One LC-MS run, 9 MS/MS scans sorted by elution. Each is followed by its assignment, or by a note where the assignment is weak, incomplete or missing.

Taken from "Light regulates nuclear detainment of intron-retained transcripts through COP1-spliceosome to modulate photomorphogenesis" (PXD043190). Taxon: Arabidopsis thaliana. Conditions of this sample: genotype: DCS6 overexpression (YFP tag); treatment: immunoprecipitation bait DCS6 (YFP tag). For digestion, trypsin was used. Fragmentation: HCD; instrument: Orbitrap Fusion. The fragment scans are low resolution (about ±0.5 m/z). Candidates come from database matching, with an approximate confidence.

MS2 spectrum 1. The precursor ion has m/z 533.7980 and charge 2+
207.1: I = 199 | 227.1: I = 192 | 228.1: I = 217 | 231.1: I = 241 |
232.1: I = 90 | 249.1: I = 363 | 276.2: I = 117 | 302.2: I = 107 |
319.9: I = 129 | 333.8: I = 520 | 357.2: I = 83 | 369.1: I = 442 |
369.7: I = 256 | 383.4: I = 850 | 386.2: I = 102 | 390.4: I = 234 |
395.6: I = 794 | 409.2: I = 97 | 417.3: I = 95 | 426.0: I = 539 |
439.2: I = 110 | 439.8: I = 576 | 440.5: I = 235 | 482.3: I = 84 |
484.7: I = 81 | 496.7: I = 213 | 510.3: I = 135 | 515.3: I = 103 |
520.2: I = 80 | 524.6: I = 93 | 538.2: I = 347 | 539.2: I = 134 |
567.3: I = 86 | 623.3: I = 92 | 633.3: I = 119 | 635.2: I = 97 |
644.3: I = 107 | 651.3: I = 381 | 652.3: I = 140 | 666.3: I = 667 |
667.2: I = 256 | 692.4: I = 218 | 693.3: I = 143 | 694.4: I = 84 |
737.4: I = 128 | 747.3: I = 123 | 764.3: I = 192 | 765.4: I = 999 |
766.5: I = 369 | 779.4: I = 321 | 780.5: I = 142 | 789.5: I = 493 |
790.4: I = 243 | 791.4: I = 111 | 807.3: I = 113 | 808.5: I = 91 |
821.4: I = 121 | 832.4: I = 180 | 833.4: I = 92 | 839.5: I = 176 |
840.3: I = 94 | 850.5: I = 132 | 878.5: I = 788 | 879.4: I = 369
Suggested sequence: VKEGDHVIIG
Confidence in the match: 99%
Marked peaks: {"y(3)": 302.2, "y(5)": 538.2, "y(8)": 839.5, "b(2)": 228.1, "b(3)": 357.2, "b(6)": 666.3, "b(6)^2": 333.8, "b(7)": 765.4, "b(8)": 878.5, "b(8)^2": 439.8, "y(5)-H2O": 520.2, "y(7)-H2O": 692.4, "y(8)-H2O": 821.4, "b(7)-H2O": 747.3, "a(4)": 386.2, "b(7)^2 or y(4)-H2O": 383.4, "y(5)+i": 539.2, "b(6)+i": 667.2, "b(7)+i": 766.5, "y(8)+i": 840.3, "b(8)+i": 879.4}

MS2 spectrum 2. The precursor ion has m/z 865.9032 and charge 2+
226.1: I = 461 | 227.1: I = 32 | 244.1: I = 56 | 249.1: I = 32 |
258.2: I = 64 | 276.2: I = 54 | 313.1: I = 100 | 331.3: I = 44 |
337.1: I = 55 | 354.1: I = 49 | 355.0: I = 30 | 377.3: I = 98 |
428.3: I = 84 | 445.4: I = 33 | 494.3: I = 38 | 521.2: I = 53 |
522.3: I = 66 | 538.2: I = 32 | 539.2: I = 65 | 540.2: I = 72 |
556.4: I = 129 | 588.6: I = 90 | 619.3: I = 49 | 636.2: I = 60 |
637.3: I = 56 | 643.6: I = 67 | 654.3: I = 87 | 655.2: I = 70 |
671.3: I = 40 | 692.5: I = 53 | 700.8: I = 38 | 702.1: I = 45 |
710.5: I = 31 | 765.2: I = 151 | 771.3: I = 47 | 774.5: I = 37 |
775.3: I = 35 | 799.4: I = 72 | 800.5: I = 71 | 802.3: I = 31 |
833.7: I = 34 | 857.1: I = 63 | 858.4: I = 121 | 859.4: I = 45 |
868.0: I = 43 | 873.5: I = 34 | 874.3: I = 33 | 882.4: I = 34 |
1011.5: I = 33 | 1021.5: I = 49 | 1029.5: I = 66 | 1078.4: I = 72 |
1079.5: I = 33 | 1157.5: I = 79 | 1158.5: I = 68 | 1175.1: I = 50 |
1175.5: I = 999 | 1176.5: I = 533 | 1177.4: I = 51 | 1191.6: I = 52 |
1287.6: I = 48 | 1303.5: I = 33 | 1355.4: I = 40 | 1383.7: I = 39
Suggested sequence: SDKPQPGYGFNYTEK
Confidence in the match: 99%
Marked peaks: {"y(2)": 276.2, "y(3)": 377.3, "y(4)": 540.2, "y(5)": 654.3, "y(7)": 858.4, "y(8)": 1021.5, "y(9)": 1078.4, "y(10)": 1175.5, "y(10)^2": 588.6, "y(11)": 1303.5, "y(12)^2": 700.8, "y(13)^2": 765.2, "b(3)": 331.3, "b(4)": 428.3, "b(5)": 556.4, "b(7)": 710.5, "b(8)": 873.5, "b(11)": 1191.6, "y(2)-H2O": 258.2, "y(4)-H2O": 522.3, "y(10)-H2O": 1157.5, "y(12)-NH3": 1383.7, "b(3)-H2O": 313.1, "b(5)-H2O": 538.2, "b(5)-NH3": 539.2, "y(7)+i": 859.4, "y(9)+i": 1079.5, "y(10)+i": 1176.5}

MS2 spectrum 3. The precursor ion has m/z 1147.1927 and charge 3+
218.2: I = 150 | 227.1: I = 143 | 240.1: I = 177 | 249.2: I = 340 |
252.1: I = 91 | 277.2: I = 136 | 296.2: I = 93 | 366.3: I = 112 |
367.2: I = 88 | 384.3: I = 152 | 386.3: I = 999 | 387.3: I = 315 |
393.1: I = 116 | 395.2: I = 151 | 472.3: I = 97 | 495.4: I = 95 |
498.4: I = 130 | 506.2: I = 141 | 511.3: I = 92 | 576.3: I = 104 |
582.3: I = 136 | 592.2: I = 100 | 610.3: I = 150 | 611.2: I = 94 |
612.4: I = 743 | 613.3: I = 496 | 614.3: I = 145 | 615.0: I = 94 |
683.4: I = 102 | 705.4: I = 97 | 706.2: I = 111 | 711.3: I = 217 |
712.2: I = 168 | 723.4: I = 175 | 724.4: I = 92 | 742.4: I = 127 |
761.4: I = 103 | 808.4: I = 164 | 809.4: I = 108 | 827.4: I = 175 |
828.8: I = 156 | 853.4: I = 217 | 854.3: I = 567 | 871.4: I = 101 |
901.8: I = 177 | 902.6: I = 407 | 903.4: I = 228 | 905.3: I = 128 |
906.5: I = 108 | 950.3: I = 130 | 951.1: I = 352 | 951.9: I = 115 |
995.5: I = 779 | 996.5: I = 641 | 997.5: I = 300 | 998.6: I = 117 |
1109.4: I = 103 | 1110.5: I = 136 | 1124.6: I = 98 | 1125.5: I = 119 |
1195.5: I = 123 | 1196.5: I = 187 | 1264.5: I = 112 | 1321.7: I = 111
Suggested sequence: YLNDYESSHSTGAGGPPPPTSQAEPASQPEPAAK as its M+1 isotope
Confidence in the match: 55%
Could also be: YLNDYESSHSTGAGGPPPPTSQ(deam)AEPASQPEPAAK [25%]
Deamidation and a 13C precursor both add about 1 Da.
Marked peaks (top candidate): {"y(2)": 218.2, "y(4)": 386.3, "y(6)": 612.4, "y(8)": 827.4, "y(10)": 995.5, "y(10)^2": 498.4, "y(11)": 1124.6, "y(12)": 1195.5, "y(17)^2": 853.4, "y(18)^2": 901.8, "b(2)": 277.2, "b(4)": 506.2, "b(9)": 1109.4, "b(10)": 1196.5, "y(7)-NH3": 723.4, "a(2)": 249.2, "y(4)+i": 387.3, "y(7)-NH3+i": 724.4}

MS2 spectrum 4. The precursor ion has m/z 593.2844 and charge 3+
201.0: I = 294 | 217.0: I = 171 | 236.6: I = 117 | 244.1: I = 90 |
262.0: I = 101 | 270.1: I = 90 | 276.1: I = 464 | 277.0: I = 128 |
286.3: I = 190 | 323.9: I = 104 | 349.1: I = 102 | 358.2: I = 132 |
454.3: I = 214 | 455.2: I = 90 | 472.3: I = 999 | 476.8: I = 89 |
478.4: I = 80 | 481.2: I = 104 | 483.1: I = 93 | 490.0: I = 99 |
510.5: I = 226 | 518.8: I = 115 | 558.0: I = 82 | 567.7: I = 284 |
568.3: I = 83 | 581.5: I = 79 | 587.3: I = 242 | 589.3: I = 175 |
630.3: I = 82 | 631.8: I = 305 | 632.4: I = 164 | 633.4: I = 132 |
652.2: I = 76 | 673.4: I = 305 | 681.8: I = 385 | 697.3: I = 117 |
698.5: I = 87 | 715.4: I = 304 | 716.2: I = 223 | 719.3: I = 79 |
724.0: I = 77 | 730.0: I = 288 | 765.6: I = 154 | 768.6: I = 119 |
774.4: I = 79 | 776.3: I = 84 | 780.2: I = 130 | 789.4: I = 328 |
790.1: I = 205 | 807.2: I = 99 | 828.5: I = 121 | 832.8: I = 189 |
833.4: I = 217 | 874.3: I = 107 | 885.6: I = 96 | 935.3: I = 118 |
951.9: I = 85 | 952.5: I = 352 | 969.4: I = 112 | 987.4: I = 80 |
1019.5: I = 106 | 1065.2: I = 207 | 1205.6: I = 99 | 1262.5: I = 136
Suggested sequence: LSSEVGWNHYDTIKE
Confidence in the match: 99%
Marked peaks: {"y(2)": 276.1, "y(8)": 1019.5, "y(8)^2": 510.5, "y(9)": 1205.6, "y(10)": 1262.5, "y(10)^2": 631.8, "y(11)^2": 681.8, "y(13)^2": 789.4, "y(14)^2": 833.4, "b(2)": 201.0, "y(4)-H2O": 472.3, "b(3)-H2O": 270.1}

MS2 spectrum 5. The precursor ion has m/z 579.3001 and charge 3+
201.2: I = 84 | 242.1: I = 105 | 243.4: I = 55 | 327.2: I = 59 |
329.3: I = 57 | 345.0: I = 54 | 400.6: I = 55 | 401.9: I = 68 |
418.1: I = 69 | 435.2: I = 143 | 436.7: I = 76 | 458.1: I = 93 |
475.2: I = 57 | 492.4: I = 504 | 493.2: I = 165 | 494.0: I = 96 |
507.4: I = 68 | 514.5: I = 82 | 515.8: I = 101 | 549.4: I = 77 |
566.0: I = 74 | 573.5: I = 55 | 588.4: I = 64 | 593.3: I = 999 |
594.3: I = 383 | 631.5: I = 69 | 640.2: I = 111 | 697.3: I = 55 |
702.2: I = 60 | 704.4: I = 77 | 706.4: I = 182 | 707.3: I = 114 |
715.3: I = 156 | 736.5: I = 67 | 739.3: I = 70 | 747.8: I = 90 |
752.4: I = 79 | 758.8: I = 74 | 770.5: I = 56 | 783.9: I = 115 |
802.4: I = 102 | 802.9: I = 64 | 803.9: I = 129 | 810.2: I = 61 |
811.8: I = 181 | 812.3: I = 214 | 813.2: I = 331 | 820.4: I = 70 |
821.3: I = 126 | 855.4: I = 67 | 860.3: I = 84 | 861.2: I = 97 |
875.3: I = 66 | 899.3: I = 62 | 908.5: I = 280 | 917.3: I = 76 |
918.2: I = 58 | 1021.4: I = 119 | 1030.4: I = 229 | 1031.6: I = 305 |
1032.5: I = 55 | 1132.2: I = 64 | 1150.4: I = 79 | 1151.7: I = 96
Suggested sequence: IGASEKEISDITGPYR
Confidence in the match: 99%
Marked peaks: {"y(3)": 435.2, "y(4)": 492.4, "y(5)": 593.3, "y(6)": 706.4, "y(7)": 821.3, "y(8)": 908.5, "y(9)": 1021.4, "y(10)": 1150.4, "y(11)^2": 640.2, "y(12)^2": 704.4, "y(13)^2": 747.8, "y(14)^2": 783.9, "y(15)^2": 812.3, "b(3)": 242.1, "b(4)": 329.3, "b(7)": 715.3, "b(10)": 1030.4, "b(10)^2": 515.8, "y(3)-NH3": 418.1, "y(4)-NH3": 475.2, "b(7)-H2O": 697.3, "b(5) or b(9)^2": 458.1, "precursor-H2O^3": 573.5, "y(4)+i": 493.2, "y(5)+i": 594.3}

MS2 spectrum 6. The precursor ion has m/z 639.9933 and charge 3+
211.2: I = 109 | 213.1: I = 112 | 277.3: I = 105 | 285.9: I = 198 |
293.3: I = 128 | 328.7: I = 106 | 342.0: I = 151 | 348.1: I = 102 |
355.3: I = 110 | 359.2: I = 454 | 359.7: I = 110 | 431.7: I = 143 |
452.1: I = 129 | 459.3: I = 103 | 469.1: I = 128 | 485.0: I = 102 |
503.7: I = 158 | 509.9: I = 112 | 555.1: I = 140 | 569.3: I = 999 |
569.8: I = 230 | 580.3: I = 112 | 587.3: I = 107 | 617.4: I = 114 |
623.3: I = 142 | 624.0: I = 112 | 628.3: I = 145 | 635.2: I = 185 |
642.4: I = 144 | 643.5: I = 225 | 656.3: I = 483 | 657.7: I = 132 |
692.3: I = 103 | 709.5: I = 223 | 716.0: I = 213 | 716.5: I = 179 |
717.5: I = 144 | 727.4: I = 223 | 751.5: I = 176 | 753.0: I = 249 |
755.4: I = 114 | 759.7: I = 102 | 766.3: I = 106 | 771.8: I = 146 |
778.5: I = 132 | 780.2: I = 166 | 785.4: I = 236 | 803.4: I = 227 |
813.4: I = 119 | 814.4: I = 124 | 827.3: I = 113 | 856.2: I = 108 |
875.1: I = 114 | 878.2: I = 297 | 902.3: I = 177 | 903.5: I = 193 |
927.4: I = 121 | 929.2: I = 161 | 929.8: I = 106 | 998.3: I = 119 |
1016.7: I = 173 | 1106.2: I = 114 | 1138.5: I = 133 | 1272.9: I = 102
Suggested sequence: SFRDPLSVSDSASPIPSR
Confidence in the match: 99%
Marked peaks: {"y(3)": 359.2, "y(5)": 569.3, "y(6)": 656.3, "y(6)^2": 328.7, "y(7)": 727.4, "y(8)": 814.4, "b(6)": 716.5, "b(7)": 803.4, "b(8)": 902.3, "b(15)^2": 780.2, "b(7)-H2O": 785.4}

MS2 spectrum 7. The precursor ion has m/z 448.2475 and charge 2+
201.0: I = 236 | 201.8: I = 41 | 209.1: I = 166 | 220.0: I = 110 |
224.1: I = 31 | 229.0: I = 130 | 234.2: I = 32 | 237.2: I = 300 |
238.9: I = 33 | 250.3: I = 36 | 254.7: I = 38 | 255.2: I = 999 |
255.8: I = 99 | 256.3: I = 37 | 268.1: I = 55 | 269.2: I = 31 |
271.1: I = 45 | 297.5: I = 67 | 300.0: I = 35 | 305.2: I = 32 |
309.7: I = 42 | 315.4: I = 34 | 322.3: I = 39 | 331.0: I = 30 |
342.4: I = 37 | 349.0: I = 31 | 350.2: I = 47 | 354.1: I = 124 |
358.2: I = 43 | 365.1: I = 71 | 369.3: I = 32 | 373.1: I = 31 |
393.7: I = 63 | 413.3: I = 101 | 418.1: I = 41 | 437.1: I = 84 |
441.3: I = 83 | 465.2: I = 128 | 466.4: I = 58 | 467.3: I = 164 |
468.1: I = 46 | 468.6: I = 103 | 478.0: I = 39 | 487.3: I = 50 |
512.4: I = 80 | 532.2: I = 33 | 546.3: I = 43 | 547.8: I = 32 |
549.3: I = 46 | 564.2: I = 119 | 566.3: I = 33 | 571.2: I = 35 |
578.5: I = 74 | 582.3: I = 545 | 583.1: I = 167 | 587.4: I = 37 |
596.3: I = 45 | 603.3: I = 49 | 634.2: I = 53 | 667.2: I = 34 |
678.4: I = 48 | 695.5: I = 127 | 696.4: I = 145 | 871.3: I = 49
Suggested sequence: EALDIVHV
Confidence in the match: 98%
Marked peaks: {"y(2)": 255.2, "y(3)": 354.1, "y(4)": 467.3, "y(5)": 582.3, "y(6)": 695.5, "b(2)": 201.0, "y(2)-H2O": 237.2, "y(4)+i": 468.1}

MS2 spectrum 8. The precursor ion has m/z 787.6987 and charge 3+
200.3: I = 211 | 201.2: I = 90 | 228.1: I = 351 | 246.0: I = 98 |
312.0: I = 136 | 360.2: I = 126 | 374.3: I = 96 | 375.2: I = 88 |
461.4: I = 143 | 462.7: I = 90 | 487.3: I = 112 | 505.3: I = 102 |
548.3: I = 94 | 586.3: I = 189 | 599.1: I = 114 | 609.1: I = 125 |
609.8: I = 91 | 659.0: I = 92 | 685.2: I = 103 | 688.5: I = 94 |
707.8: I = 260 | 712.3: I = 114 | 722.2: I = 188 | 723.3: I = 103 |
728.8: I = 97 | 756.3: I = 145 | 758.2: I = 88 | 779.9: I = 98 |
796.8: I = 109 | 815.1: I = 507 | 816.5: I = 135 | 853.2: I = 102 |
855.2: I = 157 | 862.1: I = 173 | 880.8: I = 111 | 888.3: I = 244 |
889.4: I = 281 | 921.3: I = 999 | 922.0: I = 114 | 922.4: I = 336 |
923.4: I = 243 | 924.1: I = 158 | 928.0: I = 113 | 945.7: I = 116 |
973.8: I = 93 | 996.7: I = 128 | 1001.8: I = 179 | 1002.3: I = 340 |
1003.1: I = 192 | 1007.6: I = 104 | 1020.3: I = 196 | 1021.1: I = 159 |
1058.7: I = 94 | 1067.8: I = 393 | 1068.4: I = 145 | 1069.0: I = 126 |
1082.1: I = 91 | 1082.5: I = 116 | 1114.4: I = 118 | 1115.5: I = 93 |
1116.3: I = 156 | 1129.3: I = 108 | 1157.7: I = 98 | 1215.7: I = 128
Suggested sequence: NLMNLFVDEQHVPEESSNMK
Confidence in the match: 90%
Marked peaks: {"y(8)": 921.3, "y(9)": 1020.3, "y(10)": 1157.7, "y(12)^2": 707.8, "y(14)^2": 815.1, "y(15)^2": 888.3, "y(17)^2": 1002.3, "y(18)^2": 1067.8, "b(2)": 228.1, "b(5)": 586.3, "y(5)-H2O": 548.3, "y(9)+i": 1021.1}

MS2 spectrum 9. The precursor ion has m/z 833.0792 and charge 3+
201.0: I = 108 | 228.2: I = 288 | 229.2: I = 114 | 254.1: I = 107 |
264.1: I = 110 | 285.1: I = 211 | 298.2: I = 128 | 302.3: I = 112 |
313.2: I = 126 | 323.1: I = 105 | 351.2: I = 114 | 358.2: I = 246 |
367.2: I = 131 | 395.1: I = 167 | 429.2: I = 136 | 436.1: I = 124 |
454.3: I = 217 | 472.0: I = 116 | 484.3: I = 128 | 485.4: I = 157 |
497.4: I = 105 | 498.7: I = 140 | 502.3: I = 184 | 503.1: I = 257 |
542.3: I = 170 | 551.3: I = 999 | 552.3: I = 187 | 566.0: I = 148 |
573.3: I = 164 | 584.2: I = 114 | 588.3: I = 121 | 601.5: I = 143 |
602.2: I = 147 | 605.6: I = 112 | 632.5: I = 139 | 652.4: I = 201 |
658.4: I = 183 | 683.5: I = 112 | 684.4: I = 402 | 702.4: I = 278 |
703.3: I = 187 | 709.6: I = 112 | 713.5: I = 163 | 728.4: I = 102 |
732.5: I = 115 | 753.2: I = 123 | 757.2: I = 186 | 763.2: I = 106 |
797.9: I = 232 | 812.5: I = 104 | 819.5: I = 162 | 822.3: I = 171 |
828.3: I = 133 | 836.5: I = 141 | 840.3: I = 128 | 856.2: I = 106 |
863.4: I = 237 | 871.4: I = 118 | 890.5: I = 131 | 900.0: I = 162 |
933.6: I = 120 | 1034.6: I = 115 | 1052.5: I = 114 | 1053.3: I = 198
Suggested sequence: EAPVGFTPPQLDPNTPSPIFAGSTG
Confidence in the match: 90%
Marked peaks: {"y(3)": 264.1, "y(7)": 652.4, "y(9)": 836.5, "y(10)": 933.6, "y(11)": 1034.6, "b(2)": 201.0, "b(3)": 298.2, "b(5)": 454.3, "b(6)": 601.5, "b(7)": 702.4, "b(14)^2": 732.5, "b(7)-H2O": 684.4}